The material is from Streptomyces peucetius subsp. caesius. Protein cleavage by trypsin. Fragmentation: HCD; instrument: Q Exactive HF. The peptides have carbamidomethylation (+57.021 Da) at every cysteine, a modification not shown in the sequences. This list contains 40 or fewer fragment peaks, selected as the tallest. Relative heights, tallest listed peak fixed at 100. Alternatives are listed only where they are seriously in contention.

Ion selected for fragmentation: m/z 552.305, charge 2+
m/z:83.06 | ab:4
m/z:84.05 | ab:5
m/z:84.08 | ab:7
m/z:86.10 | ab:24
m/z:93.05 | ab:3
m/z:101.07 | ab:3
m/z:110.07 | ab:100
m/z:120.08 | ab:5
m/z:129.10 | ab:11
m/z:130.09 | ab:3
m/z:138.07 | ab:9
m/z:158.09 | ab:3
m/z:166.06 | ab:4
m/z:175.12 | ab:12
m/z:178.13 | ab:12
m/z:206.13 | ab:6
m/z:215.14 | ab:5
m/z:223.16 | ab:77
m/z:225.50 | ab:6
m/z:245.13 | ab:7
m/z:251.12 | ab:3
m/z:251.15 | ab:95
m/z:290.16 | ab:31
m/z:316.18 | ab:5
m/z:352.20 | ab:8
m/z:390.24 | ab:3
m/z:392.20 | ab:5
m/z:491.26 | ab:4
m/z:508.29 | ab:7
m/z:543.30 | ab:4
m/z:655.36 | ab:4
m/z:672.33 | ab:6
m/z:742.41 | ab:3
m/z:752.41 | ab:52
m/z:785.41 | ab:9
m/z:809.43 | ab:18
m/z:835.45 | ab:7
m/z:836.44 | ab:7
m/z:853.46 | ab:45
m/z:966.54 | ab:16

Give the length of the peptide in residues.
A total of 9 residues.

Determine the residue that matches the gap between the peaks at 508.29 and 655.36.
Observed difference: 147.07. Matching residue: phenylalanine (F). Residue mass: 147.07.

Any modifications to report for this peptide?
The answer is no.

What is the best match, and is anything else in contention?
HLTPFFVSR
Estimated probability: 0.99

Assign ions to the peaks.
86.10	imm. L/I
110.07	imm. H
120.08	imm. F
158.09	y1-NH3
175.12	y1
215.14	int LT
223.16	a2
245.13	y2-NH3
251.15	b2
352.20	b3
392.20	int PFF
491.26	y4-NH3
508.29	y4
543.30	prec-H2O++
655.36	y5
752.41	y6
835.45	y7-H2O
836.44	y7-NH3
853.46	y7
966.54	y8

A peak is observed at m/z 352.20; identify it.
What appears at m/z 352.20 is b3, namely the first 3 residues (HLT), charge 1+.